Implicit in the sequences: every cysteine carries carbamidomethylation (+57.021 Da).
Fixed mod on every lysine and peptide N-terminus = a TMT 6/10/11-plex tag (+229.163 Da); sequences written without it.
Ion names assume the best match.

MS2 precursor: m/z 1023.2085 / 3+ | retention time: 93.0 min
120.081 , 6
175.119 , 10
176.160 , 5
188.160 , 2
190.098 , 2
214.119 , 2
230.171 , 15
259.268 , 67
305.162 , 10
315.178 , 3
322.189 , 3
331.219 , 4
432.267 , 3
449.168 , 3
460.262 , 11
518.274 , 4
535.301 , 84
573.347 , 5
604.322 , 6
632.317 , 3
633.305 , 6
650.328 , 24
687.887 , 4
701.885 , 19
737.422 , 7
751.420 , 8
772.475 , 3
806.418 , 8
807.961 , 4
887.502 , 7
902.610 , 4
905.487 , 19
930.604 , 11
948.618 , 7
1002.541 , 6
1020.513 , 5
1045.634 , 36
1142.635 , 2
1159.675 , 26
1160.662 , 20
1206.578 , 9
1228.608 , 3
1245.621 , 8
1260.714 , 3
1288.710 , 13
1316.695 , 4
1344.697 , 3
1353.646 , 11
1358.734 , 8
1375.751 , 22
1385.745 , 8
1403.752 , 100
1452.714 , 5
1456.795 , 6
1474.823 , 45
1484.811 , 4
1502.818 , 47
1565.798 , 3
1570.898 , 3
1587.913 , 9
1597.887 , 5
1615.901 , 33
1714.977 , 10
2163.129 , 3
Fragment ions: {"120.081": "Imm-F", "175.119": "y1", "214.119": "int(GGV)", "230.171": "whole tag", "305.162": "y2-NH3", "322.189": "y2", "331.219": "b1", "432.267": "a2", "449.168": "int(FGED)", "460.262": "b2", "518.274": "y5-NH3", "535.301": "y5", "573.347": "b3", "633.305": "y6-NH3", "650.328": "y6", "806.418": "y8", "902.610": "a4", "905.487": "y9", "930.604": "b4", "1020.513": "y10", "1159.675": "b6", "1206.578": "y12", "1288.710": "b7", "1353.646": "y13", "1375.751": "a8", "1385.745": "b8-H2O", "1403.752": "b8", "1452.714": "y14", "1474.823": "a9", "1484.811": "b9-H2O", "1502.818": "b9", "1565.798": "y15", "1587.913": "a10", "1597.887": "b10-H2O", "1615.901": "b10", "1714.977": "b11", "2163.129": "b15"}
Potential peptides:
* TELKNDEN[+0.9840]VLVFGEDVGVN[+0.9840]GGVFR, 75%
* TELKN[+0.9840]DENVLVFGEDVGVN[+0.9840]GGVFR, 15%
Taxon: Bacillus subtilis | Measured neutral mass: 3066.604 Da

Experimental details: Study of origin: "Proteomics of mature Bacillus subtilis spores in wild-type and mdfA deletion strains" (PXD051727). This sample is of Bacillus subtilis PY79 origin. Recorded for this sample: strain: PY79; material: mature spores; extract: high pH reversed-phase peptide fraction; fraction: 3. Cleavage enzyme: trypsin. The mass spectrometer was Orbitrap Fusion.